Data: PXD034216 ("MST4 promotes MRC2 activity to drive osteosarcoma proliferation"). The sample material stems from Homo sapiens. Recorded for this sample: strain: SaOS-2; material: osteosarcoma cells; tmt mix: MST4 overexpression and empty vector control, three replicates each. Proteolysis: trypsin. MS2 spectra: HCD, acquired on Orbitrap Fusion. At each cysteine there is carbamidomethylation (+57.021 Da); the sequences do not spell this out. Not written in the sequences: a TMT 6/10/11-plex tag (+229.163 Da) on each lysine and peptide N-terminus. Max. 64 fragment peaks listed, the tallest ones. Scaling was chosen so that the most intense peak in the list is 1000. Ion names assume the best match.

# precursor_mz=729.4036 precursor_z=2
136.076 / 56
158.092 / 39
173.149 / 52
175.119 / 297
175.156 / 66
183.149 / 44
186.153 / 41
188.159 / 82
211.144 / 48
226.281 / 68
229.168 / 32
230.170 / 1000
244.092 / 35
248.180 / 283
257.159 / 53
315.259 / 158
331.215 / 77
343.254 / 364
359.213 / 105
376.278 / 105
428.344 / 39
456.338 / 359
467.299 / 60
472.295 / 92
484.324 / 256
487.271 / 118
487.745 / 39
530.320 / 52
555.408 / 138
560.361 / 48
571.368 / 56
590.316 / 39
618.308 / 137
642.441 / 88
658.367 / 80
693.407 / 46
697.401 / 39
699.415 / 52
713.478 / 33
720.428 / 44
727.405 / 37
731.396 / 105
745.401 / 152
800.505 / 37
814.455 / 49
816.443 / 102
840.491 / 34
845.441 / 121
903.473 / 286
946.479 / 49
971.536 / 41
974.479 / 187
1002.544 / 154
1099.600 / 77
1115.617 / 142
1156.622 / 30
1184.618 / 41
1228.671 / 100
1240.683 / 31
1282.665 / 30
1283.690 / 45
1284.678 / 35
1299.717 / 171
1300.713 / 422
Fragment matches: 175.119 (y(1) +R), 484.324 (y(4) +PLV), 727.405 (y(6) +NE), 840.491 (y(7) +L), 971.536 (y(8) +M), 1099.600 (y(9) +Q), 359.213 (b(1) +E), 487.271 (b(2) +Q), 618.308 (b(3) +M), 731.396 (b(4) +L), 845.441 (b(5) +N), 974.479 (b(6) +E), 1184.618 (b(8) +PL), 1283.690 (b(9) +V), 158.092 (y(1)-NH3), 257.159 (y(2)-NH3), 467.299 (y(4)-NH3), 331.215 (a(1)), 590.316 (a(3)), 1156.622 (a(8)), 230.170 (cleaved tag)
Best candidate: EQMLNEPLVR (secure)
PTMs: only the fixed ones; Molecular formula: C60[13C]4H109N16[15N]O19S; Monoisotopic mass: 1456.7911 Da; Organism: Homo sapiens; Neutral mass: 1456.793 Da; Residues whose order the peaks leave open: P7-L8